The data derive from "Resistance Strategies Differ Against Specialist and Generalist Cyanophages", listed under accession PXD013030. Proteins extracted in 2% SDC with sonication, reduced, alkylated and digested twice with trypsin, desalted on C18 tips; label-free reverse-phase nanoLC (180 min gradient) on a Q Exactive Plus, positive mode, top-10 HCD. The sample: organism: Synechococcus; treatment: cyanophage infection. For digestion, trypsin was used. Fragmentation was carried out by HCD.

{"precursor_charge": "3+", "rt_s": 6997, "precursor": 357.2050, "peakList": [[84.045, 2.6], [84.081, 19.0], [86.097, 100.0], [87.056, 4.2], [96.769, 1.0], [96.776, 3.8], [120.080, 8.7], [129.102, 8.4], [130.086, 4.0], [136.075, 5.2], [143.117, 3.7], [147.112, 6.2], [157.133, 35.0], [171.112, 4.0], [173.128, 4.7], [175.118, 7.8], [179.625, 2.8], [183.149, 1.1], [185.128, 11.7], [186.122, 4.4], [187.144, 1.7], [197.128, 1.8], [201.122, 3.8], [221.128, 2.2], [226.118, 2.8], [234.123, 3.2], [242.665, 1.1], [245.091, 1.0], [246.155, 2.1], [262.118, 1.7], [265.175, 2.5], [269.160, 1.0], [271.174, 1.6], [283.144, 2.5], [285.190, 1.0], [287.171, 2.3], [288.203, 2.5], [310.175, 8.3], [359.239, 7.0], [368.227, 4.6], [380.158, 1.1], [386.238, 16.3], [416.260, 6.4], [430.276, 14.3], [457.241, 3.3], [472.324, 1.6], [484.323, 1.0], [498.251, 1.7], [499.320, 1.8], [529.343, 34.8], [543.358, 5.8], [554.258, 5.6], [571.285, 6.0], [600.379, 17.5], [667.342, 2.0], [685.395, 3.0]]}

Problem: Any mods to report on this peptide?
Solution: No, none to report.

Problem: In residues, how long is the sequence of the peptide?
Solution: It has 9 residues.

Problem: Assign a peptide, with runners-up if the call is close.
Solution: KGTVLNFYK - secure

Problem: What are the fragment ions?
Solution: 147.112 = y1, 310.175 = y2, 457.241 = y3, 571.285 = y4, 186.122 = b2, 287.171 = b3, 386.238 = b4, 499.320 = b5, 129.102 = y1-H2O, 130.086 = y1-NH3, 554.258 = y4-NH3, 667.342 = y5-NH3, 269.160 = b3-H2O, 368.227 = b4-H2O, 173.128 = int TV-CO, 201.122 = int TV, 234.123 = int NF-CO, 262.118 = int NF, 84.081 = immonium K-NH3, 86.097 = immonium L/I, 87.056 = immonium N, 120.080 = immonium F, 136.075 = immonium Y

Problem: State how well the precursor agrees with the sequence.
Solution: Against the calculated m/z of 357.2062, the error is -3.4 ppm.